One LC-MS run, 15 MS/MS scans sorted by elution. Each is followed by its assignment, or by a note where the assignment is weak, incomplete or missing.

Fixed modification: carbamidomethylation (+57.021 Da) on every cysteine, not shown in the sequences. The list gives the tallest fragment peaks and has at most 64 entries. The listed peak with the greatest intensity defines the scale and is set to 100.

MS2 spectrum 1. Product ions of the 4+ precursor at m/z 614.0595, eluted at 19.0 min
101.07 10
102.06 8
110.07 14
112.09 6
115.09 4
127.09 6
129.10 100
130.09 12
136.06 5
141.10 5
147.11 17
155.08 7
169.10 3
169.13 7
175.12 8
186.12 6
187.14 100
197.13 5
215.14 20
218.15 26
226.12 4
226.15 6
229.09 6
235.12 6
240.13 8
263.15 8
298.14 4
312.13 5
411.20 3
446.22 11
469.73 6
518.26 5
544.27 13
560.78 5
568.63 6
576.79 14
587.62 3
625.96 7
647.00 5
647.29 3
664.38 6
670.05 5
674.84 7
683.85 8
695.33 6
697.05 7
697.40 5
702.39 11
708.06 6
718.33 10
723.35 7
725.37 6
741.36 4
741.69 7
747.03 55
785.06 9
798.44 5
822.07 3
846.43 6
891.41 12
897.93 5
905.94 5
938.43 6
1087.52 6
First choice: TLANDKHSHKPHPVETSQPSDK [very likely]
Calculated mass: 2452.2095 Da
Precursor mass error: -0.2 ppm
Source protein: Centromere protein C (CENPC, Q03188)
Protein's organism: Homo sapiens
Order not fixed by the main ion series: T1-L2, N4-D5, H7-H9, K10-H12, P13-V14, T16-Q18, P19-D21
Fragment matches: 147.11: y1, 446.22: y4, 891.41: y8, 1087.52: y10, 544.27: y10^2, 725.37: y13^2, 905.94: y16^2, 647.00: y17^3, 723.35: y19^3, 747.03: y20^3, 215.14: b2, 683.85: b12^2, 846.43: b15^2, 129.10: y1-H2O, 130.09: y1-NH3, 197.13: b2-H2O, 674.84: b12-H2O^2, 187.14: a2, 226.12: internal-QP, 226.15: internal-KP, 235.12: internal-PH, 101.07: Imm-Q, 102.06: Imm-E, 110.07: Imm-H

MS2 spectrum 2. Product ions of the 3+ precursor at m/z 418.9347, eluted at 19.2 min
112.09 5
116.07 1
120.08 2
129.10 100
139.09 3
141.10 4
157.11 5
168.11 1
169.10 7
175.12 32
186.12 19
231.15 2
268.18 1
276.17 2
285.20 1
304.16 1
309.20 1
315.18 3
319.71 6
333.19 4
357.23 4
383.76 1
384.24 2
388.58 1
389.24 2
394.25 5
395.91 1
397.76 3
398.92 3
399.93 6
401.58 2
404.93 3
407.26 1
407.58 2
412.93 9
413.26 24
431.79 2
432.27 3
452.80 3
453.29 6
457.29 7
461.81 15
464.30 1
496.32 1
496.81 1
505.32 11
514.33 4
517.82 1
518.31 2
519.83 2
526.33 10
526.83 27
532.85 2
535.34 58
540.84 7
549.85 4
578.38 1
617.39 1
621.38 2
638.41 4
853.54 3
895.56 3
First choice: GKFKRPPLRR [near certain]
Calculated mass: 1253.7833 Da
Precursor mass error: -0.8 ppm
Order not fixed by the main ion series: P6-R9
Fragment matches: 175.12: y1, 638.41: y5, 319.71: y5^2, 397.76: y6^2, 461.81: y7^2, 535.34: y8^2, 357.23: y8^3, 399.93: y9^3, 186.12: b2, 333.19: b3, 231.15: b4^2, 617.39: b5, 309.20: b5^2, 540.84: b9^2, 157.11: y1-H2O, 621.38: y5-NH3, 389.24: y6-NH3^2, 453.29: y7-NH3^2, 526.83: y8-NH3^2, 168.11: b2-H2O, 169.10: b2-NH3, 315.18: b3-H2O, 412.93: precursor-H2O^3, 413.26: precursor-NH3^3, 276.17: internal-KF, 285.20: internal-KR, 432.27: internal-FKR, 464.30: internal-RPPL, 112.09: Imm-R-NH3, 120.08: Imm-F

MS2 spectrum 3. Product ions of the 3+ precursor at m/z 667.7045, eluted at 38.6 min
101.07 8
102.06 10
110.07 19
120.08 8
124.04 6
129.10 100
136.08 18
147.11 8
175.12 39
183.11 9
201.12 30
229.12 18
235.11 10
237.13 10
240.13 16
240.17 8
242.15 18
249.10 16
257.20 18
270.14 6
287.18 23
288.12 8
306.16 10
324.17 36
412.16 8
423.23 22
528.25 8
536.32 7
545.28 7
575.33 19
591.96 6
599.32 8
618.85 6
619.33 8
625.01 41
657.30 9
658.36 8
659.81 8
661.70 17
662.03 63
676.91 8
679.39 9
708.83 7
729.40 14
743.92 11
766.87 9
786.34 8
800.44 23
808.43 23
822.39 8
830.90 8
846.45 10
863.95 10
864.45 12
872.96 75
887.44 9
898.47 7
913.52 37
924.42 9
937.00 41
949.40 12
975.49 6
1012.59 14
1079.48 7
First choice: KKEEEELVSLKDRIER [very likely]
Calculated mass: 2000.0902 Da
Precursor mass error: +0.7 ppm
Source protein: Troponin T, cardiac muscle (TNNT2, P45379)
Protein's organism: Homo sapiens
Order not fixed by the main ion series: E6-D12, R13-E15
Fragment matches: 175.12: y1, 287.18: y4^2, 679.39: y11^2, 743.92: y12^2, 808.43: y13^2, 872.96: y14^2, 937.00: y15^2, 625.01: y15^3, 257.20: b2, 129.10: b2^2, 863.95: y14-H2O^2, 864.45: y14-NH3^2, 240.17: b2-NH3, 661.70: precursor-H2O^3, 662.03: precursor-NH3^3, 183.11: internal-SL-H2O, 201.12: internal-SL, 102.06: Imm-E

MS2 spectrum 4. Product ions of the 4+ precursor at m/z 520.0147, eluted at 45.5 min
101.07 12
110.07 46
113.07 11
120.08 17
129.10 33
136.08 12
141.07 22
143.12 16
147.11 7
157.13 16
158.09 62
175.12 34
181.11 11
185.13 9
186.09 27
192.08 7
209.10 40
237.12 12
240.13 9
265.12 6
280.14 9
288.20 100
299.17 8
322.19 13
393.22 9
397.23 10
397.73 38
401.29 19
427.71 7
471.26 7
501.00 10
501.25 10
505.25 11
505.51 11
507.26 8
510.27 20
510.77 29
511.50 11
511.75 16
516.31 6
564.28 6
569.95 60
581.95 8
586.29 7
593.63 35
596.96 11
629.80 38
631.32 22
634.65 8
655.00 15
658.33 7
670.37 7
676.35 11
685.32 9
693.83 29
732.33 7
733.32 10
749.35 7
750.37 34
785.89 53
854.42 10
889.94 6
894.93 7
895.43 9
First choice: NALAHALQSSRHDCDLLR [near certain]
Calculated mass: 2076.0283 Da
Precursor mass error: +0.7 ppm
Order not fixed by the main ion series: S10-D13
Fragment matches: 175.12: y1, 288.20: y2, 401.29: y3, 516.31: y4, 676.35: y5, 586.29: y9^2, 629.80: y10^2, 693.83: y11^2, 750.37: y12^2, 785.89: y13^2, 854.42: y14^2, 569.95: y14^3, 889.94: y15^2, 593.63: y15^3, 631.32: y16^3, 655.00: y17^3, 186.09: b2, 299.17: b3, 507.26: b5, 658.33: y5-H2O, 685.32: y11-NH3^2, 158.09: a2, 157.13: internal-AL-CO, 181.11: internal-AH-CO, 185.13: internal-AL, 209.10: internal-AH, 280.14: internal-AHA, 322.19: internal-LAH, 393.22: internal-ALAH, 101.07: Imm-Q, 110.07: Imm-H

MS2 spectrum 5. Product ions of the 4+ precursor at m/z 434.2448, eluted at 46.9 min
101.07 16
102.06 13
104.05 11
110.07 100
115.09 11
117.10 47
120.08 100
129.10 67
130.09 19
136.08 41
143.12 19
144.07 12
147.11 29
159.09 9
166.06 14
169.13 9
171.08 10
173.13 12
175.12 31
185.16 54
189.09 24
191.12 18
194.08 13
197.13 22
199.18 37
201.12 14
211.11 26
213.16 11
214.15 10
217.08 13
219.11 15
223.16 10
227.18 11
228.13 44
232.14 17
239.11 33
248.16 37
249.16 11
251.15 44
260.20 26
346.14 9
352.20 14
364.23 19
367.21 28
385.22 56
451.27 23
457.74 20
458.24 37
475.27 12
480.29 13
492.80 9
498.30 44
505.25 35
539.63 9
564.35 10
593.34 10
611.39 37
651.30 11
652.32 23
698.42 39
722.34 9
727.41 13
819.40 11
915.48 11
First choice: VQLLHTQN(deam)TSLIHTK [toss-up]; else VQLLHTQ(deam)NTSLIHTK [long shot]
Source protein: Myosin-3 (MYH3, P11055)
Protein's organism: Homo sapiens
Fragment matches, assuming the first: 147.11: y1, 248.16: y2, 385.22: y3, 498.30: y4, 611.39: y5, 698.42: y6, 228.13: b2, 129.10: y1-H2O, 130.09: y1-NH3, 367.21: y3-H2O, 480.29: y4-H2O, 211.11: b2-NH3, 352.20: internal-LHT, 364.23: internal-LLH, 451.27: internal-SLIH, 101.07: Imm-Q, 110.07: Imm-H

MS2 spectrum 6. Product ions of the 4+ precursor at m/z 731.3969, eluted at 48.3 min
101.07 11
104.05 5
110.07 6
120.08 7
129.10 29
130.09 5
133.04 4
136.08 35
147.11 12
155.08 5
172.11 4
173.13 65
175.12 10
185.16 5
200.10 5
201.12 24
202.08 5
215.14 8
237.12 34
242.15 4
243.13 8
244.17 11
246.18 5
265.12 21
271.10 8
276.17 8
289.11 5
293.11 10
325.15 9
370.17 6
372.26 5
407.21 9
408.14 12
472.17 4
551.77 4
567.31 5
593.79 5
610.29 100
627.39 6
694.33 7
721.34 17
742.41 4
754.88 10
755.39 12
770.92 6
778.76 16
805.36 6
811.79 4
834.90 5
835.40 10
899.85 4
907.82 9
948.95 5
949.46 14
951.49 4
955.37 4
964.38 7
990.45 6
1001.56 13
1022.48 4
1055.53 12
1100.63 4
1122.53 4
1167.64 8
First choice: TVSNSVPGRPVSSLGPGQTVSSSGPTIKPK with an M+1 precursor [likely]; else TVSN(deam)SVPGRPVSSLGPGQTVSSSGPTIKPK [long shot]
Source protein: Protein SPT2 homolog (SPTY2D1, Q68D10)
Protein's organism: Homo sapiens
Fragment matches, assuming the first: 147.11: y1, 244.17: y2, 372.26: y3, 1001.56: y10, 1100.63: y11, 742.41: y15^2, 770.92: y16^2, 1167.64: y24^2, 778.76: y24^3, 811.79: y25^3, 907.82: y28^3, 201.12: b2, 129.10: y1-H2O, 130.09: y1-NH3, 173.13: a2, 271.10: internal-SNS-H2O, 289.11: internal-SNS, 101.07: Imm-Q

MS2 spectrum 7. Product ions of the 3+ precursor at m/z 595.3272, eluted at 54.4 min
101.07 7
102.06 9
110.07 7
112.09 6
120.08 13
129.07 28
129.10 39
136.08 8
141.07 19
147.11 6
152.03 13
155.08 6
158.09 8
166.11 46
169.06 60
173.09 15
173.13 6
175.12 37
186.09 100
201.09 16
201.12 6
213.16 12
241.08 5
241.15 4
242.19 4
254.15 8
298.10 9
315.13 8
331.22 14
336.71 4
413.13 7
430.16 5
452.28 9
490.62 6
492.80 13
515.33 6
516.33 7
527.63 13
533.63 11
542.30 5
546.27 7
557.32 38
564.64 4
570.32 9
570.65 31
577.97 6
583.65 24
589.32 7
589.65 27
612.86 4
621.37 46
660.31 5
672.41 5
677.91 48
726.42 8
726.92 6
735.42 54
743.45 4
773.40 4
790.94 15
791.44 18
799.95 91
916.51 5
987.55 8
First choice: GQEDLKEQLAIVERR [near certain]
Calculated mass: 1782.9588 Da
Precursor mass error: +0.5 ppm
Order not fixed by the main ion series: G1-Q2, Q8-L9, I11-E13
Fragment matches: 175.12: y1, 331.22: y2, 166.11: y2^2, 672.41: y5, 336.71: y5^2, 743.45: y6, 492.80: y8^2, 557.32: y9^2, 621.37: y10^2, 677.91: y11^2, 735.42: y12^2, 490.62: y12^3, 799.95: y13^2, 533.63: y13^3, 186.09: b2, 315.13: b3, 430.16: b4, 542.30: y4-NH3, 726.42: y6-NH3, 612.86: y10-NH3^2, 726.92: y12-NH3^2, 790.94: y13-H2O^2, 791.44: y13-NH3^2, 169.06: b2-NH3, 298.10: b3-NH3, 413.13: b4-NH3, 158.09: a2, 589.32: precursor-H2O^3, 589.65: precursor-NH3^3, 213.16: internal-IV, 242.19: internal-LK, 101.07: Imm-Q, 102.06: Imm-E, 112.09: Imm-R-NH3

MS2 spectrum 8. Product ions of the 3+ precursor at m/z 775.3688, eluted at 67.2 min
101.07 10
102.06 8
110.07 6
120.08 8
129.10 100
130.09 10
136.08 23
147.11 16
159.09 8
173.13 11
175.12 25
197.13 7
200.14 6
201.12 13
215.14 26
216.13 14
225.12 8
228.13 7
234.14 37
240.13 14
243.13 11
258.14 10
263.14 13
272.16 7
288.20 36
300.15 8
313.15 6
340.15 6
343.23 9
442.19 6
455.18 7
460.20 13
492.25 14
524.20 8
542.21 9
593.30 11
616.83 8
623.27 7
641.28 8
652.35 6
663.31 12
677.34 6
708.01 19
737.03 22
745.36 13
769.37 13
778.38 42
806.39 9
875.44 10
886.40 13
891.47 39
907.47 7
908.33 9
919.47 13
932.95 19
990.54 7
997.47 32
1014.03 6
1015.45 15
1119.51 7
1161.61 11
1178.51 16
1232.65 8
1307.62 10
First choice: DSKEDSDMLAAGGKIESNLESK [near certain]
Calculated mass: 2323.0849 Da
Precursor mass error: -0.2 ppm
Source protein: Reticulon-4 (RTN4, Q9NQC3)
Protein's organism: Homo sapiens
Order not fixed by the main ion series: S6-M8, G12-K14, S17-E20
Fragment matches: 147.11: y1, 234.14: y2, 677.34: y6, 806.39: y7, 919.47: y8, 1161.61: y11, 1232.65: y12, 616.83: y12^2, 652.35: y13^2, 875.44: y17^2, 932.95: y18^2, 997.47: y19^2, 708.01: y20^3, 737.03: y21^3, 460.20: b4, 908.33: b8, 129.10: y1-H2O, 130.09: y1-NH3, 216.13: y2-H2O, 313.15: b3-H2O, 442.19: b4-H2O, 769.37: precursor-H2O^3, 102.06: Imm-E

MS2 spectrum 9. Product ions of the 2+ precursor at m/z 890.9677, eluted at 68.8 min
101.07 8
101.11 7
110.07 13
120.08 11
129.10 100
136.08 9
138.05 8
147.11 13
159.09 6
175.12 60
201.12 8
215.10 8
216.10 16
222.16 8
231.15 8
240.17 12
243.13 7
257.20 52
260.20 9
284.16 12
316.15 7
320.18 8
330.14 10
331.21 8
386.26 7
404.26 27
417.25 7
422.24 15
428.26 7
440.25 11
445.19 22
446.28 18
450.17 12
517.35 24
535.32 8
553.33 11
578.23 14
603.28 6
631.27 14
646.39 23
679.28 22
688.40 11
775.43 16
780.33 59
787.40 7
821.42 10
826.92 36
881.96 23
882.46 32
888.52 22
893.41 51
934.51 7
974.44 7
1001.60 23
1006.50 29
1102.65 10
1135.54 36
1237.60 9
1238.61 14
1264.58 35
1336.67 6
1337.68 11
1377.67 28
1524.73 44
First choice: KKFLEELLTTQCDR [near certain]
Calculated mass: 1779.9189 Da
Precursor mass error: +1.1 ppm
Source protein: Myosin regulatory light chain 11 (MYL11, Q96A32)
Protein's organism: Homo sapiens
Order not fixed by the main ion series: C12-D13
Fragment matches: 175.12: y1, 450.17: y3, 578.23: y4, 679.28: y5, 780.33: y6, 893.41: y7, 1006.50: y8, 1135.54: y9, 1264.58: y10, 1377.67: y11, 1524.73: y12, 826.92: y13^2, 257.20: b2, 404.26: b3, 517.35: b4, 646.39: b5, 775.43: b6, 888.52: b7, 1001.60: b8, 1102.65: b9, 240.17: b2-NH3, 386.26: b3-H2O, 101.11: a1, 881.96: precursor-H2O^2, 882.46: precursor-NH3^2, 243.13: internal-LE, 101.07: Imm-Q, 120.08: Imm-F

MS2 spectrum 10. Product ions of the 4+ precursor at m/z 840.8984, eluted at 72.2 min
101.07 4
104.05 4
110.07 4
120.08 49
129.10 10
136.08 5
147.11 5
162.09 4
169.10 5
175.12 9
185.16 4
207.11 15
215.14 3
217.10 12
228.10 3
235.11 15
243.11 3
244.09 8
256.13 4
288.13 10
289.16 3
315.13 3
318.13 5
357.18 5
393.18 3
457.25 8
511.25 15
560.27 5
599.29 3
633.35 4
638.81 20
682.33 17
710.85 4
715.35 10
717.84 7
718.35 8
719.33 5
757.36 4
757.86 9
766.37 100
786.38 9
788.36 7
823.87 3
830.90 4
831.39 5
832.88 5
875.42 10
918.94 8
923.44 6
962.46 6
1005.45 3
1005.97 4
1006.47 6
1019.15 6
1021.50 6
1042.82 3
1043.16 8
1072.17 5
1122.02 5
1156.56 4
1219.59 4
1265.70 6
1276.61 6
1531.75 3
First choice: FSASSTLSSHITMSSSAFPASPKQHAGSNPGQR [very likely]
Calculated mass: 3359.5953 Da
Precursor mass error: -9.2 ppm
Source protein: Myotilin (MYOT, Q9UBF9)
Protein's organism: Homo sapiens
Order not fixed by the main ion series: F1-S2, S5-H10, M13-S14, S15-F18, P19-Q24, G27-N29, P30-Q32
Fragment matches: 175.12: y1, 457.25: y4, 715.35: y7, 786.38: y8, 923.44: y9, 1531.75: y15, 962.46: y19^2, 1122.02: y22^2, 1019.15: y30^3, 1042.82: y31^3, 235.11: b2, 393.18: b4, 1005.45: b10, 1219.59: b12, 719.33: b14^2, 757.86: y15-NH3^2, 217.10: b2-H2O, 288.13: b3-H2O, 832.88: b17-H2O^2, 207.11: a2, 256.13: internal-PAS, 101.07: Imm-Q, 104.05: Imm-M, 110.07: Imm-H, 120.08: Imm-F, 1043.16: y31^3 isotope

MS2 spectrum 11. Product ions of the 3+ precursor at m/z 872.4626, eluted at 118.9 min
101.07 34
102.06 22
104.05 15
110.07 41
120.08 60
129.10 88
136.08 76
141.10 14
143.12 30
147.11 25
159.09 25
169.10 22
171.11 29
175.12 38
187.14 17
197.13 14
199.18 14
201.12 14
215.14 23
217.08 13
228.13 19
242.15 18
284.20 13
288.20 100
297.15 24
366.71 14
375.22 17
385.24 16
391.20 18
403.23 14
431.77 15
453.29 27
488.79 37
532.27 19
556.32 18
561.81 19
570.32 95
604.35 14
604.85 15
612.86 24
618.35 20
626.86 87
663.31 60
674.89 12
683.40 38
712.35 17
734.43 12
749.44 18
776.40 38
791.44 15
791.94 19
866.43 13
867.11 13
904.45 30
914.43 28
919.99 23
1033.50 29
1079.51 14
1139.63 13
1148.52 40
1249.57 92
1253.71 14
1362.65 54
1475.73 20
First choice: RKPAPAQLNYLLTDEQIMEDLR with an M+1 precursor [very likely]
Calculated mass: 2613.3585 Da
Source protein: Sin3 histone deacetylase corepressor complex component SDS3 (SUDS3, Q9H7L9)
Protein's organism: Homo sapiens
Order not fixed by the main ion series: R1-A4, P5-Q7
Fragment matches: 175.12: y1, 288.20: y2, 403.23: y3, 532.27: y4, 663.31: y5, 776.40: y6, 904.45: y7, 1033.50: y8, 1148.52: y9, 1249.57: y10, 1362.65: y11, 1475.73: y12, 453.29: b4, 749.44: b7, 375.22: b7^2, 431.77: b8^2, 488.79: b9^2, 1139.63: b10, 570.32: b10^2, 626.86: b11^2, 683.40: b12^2, 791.44: b14^2, 919.99: b16^2, 604.35: b6-NH3, 366.71: b7-NH3^2, 561.81: b10-NH3^2, 618.35: b11-NH3^2, 674.89: b12-NH3^2, 141.10: internal-PA-CO, 169.10: internal-PA, 187.14: internal-LT-CO, 197.13: internal-LT-H2O, 215.14: internal-LT, 217.08: internal-TD, 228.13: internal-LN, 242.15: internal-QL, 297.15: internal-PAQ, 391.20: internal-LNY, 101.07: Imm-Q, 102.06: Imm-E, 104.05: Imm-M, 136.08: Imm-Y, 791.94: b14^2 isotope

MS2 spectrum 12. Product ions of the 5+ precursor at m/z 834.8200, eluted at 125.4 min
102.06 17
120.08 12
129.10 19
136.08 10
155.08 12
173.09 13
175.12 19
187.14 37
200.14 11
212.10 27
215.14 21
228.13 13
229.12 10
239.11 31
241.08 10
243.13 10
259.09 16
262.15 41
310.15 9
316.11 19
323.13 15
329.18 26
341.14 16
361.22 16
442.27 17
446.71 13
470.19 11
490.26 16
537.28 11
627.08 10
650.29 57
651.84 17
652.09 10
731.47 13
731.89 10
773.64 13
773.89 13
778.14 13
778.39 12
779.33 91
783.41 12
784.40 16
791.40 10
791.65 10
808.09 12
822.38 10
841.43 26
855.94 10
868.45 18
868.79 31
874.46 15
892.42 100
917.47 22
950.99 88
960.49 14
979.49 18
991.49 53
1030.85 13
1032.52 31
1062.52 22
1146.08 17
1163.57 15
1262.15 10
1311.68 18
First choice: THANLFVKEPPVEFTKPLEDQTVEEGATAVLECEVSR [near certain]
Calculated mass: 4169.0627 Da
Precursor mass error: +0.2 ppm
Source protein: Titin (TTN, Q8WZ42)
Protein's organism: Homo sapiens
Order not fixed by the main ion series: T1-H2, N4-L5, F6-V7, K8-E13, F14-T15, K16-T22
Fragment matches: 175.12: y1, 262.15: y2, 361.22: y3, 490.26: y4, 650.29: y5, 779.33: y6, 892.42: y7, 446.71: y7^2, 991.49: y8, 1062.52: y9, 1163.57: y10, 239.11: b2, 310.15: b3, 537.28: b5, 783.41: b7, 731.89: b13^2, 855.94: b15^2, 841.43: b22^3, 874.46: b23^3, 917.47: b24^3, 960.49: b25^3, 979.49: b26^3, 155.08: internal-AT-H2O, 173.09: internal-AT, 200.14: internal-NL-CO, 215.14: internal-LE-CO, 228.13: internal-NL, 229.12: internal-VE, 241.08: internal-EE-H2O, 243.13: internal-LE, 259.09: internal-EE, 316.11: internal-EEG, 329.18: internal-QTV, 102.06: Imm-E, 120.08: Imm-F

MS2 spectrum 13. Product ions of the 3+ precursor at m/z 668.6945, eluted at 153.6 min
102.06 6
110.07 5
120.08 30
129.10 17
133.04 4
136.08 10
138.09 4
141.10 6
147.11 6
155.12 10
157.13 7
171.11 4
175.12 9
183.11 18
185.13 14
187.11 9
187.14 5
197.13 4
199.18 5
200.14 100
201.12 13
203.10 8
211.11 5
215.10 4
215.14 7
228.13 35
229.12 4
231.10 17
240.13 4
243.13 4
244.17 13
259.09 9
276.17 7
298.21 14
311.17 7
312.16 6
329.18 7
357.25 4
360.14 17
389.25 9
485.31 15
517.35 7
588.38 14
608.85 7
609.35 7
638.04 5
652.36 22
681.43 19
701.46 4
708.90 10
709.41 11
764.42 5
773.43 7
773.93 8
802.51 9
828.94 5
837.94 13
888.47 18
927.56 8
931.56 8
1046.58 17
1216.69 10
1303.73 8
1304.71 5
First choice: NLTEELSGLDETIAKLTR with an M+1 precursor [very likely]
Calculated mass: 2002.0582 Da
Source protein: Myosin-3 (MYH3, P11055)
Protein's organism: Homo sapiens
Order not fixed by the main ion series: N1-L2, G8-L9
Fragment matches: 175.12: y1, 276.17: y2, 389.25: y3, 517.35: y4, 588.38: y5, 701.46: y6, 802.51: y7, 931.56: y8, 1046.58: y9, 1216.69: y11, 608.85: y11^2, 1303.73: y12, 652.36: y12^2, 708.90: y13^2, 773.43: y14^2, 837.94: y15^2, 888.47: y16^2, 228.13: b2, 329.18: b3, 764.42: y14-H2O^2, 828.94: y15-H2O^2, 211.11: b2-NH3, 311.17: b3-H2O, 312.16: b3-NH3, 200.14: a2, 157.13: internal-IA-CO, 171.11: internal-GL, 183.11: internal-LS-H2O, 185.13: internal-IA, 187.14: internal-LT-CO, 197.13: internal-LT-H2O, 201.12: internal-LS, 203.10: internal-TE-CO, 215.14: internal-LT, 229.12: internal-LD, 231.10: internal-TE, 243.13: internal-EL, 259.09: internal-EE, 360.14: internal-TEE, 102.06: Imm-E, 609.35: y11^2 isotope, 709.41: y13^2 isotope, 773.93: y14^2 isotope

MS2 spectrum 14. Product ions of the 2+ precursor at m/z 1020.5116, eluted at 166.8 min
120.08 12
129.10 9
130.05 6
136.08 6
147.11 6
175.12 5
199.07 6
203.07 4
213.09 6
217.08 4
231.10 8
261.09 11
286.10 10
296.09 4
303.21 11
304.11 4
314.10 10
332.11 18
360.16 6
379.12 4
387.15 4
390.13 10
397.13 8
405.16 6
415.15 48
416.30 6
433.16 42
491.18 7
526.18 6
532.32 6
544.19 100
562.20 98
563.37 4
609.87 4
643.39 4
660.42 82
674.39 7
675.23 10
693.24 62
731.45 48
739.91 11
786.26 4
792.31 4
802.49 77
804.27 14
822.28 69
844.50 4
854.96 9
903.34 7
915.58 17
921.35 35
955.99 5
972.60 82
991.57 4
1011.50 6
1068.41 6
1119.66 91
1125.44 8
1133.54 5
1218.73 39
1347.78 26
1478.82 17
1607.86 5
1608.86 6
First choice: (ac)-SSDTEMEVFGIAAPFLRK [near certain]
Calculated mass: 2039.0034 Da
Precursor mass error: +2.6 ppm
Source protein: Myosin-3 (MYH3, P11055)
Protein's organism: Homo sapiens
Order not fixed by the main ion series: none
Fragment matches: 147.11: y1, 303.21: y2, 416.30: y3, 563.37: y4, 660.42: y5, 731.45: y6, 802.49: y7, 915.58: y8, 972.60: y9, 1119.66: y10, 1218.73: y11, 609.87: y11^2, 1347.78: y12, 674.39: y12^2, 1478.82: y13, 739.91: y13^2, 1607.86: y14, 854.96: y15^2, 955.99: y17^2, 130.05: b1, 217.08: b2, 332.11: b3, 433.16: b4, 562.20: b5, 693.24: b6, 822.28: b7, 921.35: b8, 1068.41: b9, 1125.44: b10, 129.10: y1-H2O, 643.39: y5-NH3, 199.07: b2-H2O, 314.10: b3-H2O, 415.15: b4-H2O, 544.19: b5-H2O, 675.23: b6-H2O, 804.27: b7-H2O, 903.34: b8-H2O, 304.11: a3, 405.16: a4, 1011.50: precursor-H2O^2, 203.07: internal-SD, 213.09: internal-TE-H2O, 231.10: internal-TE, 261.09: internal-EM, 360.16: internal-MEV, 390.13: internal-EME, 491.18: internal-TEME, 120.08: Imm-F, 1608.86: y14 isotope

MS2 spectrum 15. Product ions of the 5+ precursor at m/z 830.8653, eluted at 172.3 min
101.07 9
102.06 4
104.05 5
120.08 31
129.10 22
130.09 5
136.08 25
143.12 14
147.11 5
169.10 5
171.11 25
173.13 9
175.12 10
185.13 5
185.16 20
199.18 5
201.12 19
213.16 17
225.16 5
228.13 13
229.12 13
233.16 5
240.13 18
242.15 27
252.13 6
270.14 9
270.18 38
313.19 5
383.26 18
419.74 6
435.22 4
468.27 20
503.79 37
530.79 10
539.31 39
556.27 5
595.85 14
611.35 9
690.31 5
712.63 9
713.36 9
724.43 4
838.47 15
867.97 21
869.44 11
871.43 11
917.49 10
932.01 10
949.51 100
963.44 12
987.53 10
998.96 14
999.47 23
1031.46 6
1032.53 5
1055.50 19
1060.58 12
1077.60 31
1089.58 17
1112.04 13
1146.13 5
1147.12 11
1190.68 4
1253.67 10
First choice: IQANLAINPAALLPTAASQISEVKPVLPELAFPSSEHRR with an M+1 precursor [very likely]
Calculated mass: 4148.2746 Da
Order not fixed by the main ion series: I1-Q2, N4-A6, P9-A11, P14-A17, S18-Q19, S21-V23, P25-L27, P28-R38
Fragment matches: 175.12: y1, 713.36: y12^2, 867.97: y15^2, 932.01: y16^2, 1089.58: y19^2, 1146.13: y20^2, 1253.67: y22^2, 949.51: y26^3, 242.15: b2, 313.19: b3, 611.35: b6, 724.43: b7, 838.47: b8, 1077.60: b11, 1190.68: b12, 1060.58: b11-NH3, 240.13: internal-PAA, 252.13: internal-PTA-H2O, 270.14: internal-PTA, 556.27: internal-PTAASQ, 101.07: Imm-Q, 102.06: Imm-E, 120.08: Imm-F

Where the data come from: Sample source (organism): Homo sapiens. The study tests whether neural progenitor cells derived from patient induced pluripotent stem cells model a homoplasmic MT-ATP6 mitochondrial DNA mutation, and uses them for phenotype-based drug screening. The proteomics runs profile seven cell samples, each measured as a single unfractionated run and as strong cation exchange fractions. The peptides result from digestion with trypsin. Ions fragmented via HCD.